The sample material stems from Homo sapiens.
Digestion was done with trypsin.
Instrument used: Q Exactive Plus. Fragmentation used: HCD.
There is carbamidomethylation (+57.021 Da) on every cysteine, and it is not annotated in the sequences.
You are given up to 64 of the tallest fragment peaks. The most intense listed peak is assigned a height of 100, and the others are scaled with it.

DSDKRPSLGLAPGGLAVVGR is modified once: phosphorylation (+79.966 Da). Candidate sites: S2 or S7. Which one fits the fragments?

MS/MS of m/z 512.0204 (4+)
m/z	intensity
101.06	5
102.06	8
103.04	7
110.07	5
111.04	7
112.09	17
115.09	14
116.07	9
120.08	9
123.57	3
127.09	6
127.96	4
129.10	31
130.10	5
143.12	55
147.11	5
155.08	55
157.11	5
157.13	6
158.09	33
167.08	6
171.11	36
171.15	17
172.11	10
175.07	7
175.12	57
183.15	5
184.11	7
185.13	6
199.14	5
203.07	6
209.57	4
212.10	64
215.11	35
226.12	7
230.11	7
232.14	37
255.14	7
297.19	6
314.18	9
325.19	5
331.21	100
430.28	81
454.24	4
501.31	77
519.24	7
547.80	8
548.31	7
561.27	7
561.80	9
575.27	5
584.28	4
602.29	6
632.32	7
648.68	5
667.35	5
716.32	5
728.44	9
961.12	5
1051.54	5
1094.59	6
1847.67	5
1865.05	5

Assigned site S7: DSDKRPS(ph)LGLAPGGLAVVGR. It is S7, and not S2, that fits b_2 at 203.07 and b_5 at 602.29.

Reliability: 95%
Matched peaks: 112.09 R-17 immonium, 127.09 int. PG-28, 143.12 int. LG-28, 155.08 int. PG, 157.11 y_1-18, 157.13 int. LA-28, 158.09 y_1-17, 171.11 int. LG, 171.15 int. VV-28, 175.07 a_2, 175.12 y_1, 185.13 int. LA, 199.14 int. VV, 203.07 b_2, 212.10 int. PGG, 215.11 y_2-17, 226.12 int. APG, 232.14 y_2, 314.18 y_3-17, 325.19 int. PGGL, 331.21 y_3, 430.28 y_4, 501.31 y_5, 561.80 b_11-98^2, 575.27 b_10^2, 584.28 b_5-18, 602.29 b_5, 667.35 b_14-98^2, 728.44 y_8